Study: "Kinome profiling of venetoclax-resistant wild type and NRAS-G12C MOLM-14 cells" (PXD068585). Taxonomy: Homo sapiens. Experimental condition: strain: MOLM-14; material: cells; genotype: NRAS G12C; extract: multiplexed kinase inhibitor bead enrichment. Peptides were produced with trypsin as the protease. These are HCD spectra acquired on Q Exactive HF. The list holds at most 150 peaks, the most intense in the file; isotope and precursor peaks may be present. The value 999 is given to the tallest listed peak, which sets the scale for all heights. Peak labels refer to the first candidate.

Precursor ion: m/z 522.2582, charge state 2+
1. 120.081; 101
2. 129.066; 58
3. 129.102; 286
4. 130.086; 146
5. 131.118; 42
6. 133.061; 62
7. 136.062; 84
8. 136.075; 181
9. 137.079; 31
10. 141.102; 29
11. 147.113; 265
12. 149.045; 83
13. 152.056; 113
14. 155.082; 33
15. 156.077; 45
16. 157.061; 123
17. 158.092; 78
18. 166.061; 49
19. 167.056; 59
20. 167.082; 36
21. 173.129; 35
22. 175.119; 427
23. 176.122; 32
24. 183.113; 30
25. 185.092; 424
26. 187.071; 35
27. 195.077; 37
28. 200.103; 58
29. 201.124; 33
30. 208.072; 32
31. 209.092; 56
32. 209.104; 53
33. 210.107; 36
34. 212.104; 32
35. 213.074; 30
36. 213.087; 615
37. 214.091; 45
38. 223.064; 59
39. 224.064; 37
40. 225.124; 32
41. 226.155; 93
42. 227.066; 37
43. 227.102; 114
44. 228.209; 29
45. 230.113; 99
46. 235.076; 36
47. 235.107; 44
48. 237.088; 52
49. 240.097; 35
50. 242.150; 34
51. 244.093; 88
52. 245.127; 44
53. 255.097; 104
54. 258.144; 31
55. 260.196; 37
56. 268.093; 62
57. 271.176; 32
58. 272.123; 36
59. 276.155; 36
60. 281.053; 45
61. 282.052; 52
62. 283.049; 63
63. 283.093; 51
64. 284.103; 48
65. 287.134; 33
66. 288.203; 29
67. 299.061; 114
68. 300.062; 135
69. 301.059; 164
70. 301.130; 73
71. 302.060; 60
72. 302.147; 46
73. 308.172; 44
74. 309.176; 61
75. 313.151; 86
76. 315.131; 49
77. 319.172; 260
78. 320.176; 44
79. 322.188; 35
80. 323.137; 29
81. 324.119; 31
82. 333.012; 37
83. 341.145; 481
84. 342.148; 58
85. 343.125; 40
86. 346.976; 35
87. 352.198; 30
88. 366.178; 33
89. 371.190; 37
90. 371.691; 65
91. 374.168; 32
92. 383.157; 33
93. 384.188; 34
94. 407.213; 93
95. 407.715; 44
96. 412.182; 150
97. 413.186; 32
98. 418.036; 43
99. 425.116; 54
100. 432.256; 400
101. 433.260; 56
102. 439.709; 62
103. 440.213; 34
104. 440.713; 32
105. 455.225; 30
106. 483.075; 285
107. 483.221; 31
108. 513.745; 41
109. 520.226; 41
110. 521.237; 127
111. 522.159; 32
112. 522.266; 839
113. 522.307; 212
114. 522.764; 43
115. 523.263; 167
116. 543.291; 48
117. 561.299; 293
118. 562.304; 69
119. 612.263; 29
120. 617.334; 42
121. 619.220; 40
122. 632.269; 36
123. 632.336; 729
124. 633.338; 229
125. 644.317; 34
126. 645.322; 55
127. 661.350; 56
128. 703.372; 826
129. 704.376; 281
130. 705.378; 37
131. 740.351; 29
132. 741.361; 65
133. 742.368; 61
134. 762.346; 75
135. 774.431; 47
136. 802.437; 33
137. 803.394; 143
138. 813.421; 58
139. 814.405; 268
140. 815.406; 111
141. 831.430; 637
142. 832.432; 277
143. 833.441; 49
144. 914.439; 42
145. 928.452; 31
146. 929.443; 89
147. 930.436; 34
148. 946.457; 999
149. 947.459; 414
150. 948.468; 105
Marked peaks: y1+ +R 175.119 | y3+ +GS 319.172 | y4+ +I 432.256 | y5+ +E 561.299 | y6+ +A 632.336 | y7+ +A 703.372 | y8+ +Q 831.430 | y9+ +D 946.457 | b2+ +PD 213.087 | b3+ +Q 341.145 | b4+ +A 412.182 | b5+ +A 483.221 | b6+ +E 612.263 | y1-NH3+ 158.092 | y2-NH3+ 245.127 | y3-NH3+ 302.147 | y5-H2O+ 543.291 | y8-H2O+ 813.421 | y8-NH3+ 814.405 | y8-H2O++ 407.213 | y9-H2O+ 928.452 | b2-H2O+ 195.077 | b3-H2O+ 323.137 | b3-NH3+ 324.119 | a2+ 185.092 | a3+ 313.151 | a4+ 384.188 | a5+ 455.225 | prec-NH3++ 513.745 | internal-QA 200.103 | internal-DQ 244.093 | internal-IGS 258.144 | internal-AAE 272.123 | internal-DQA 315.131 | internal-AEIG 371.190 | y1+ isotope 176.122 | b2+ isotope 214.091 | y3+ isotope 320.176 | b3+ isotope 342.148 | y8-H2O++ isotope 407.715 | b4+ isotope 413.186 | y4+ isotope 433.260 | y5+ isotope 562.304 | y6+ isotope 633.338 | y7+ isotope 704.376 | y7+ 2nd isotope 705.378 | y8-NH3+ isotope 815.406 | y8+ isotope 832.432 | y8+ 2nd isotope 833.441 | y9+ isotope 947.459 | y9+ 2nd isotope 948.468
Sequence: PDQAAEIGSR
Est. probability: 99%
Alternative assignments: n/a
Formula: C42H70N14O17 | Calculated monoisotopic mass: 1042.5043 Da | Species: Homo sapiens | Measured neutral mass: 1042.502 Da | Termini: one end was not made by the enzyme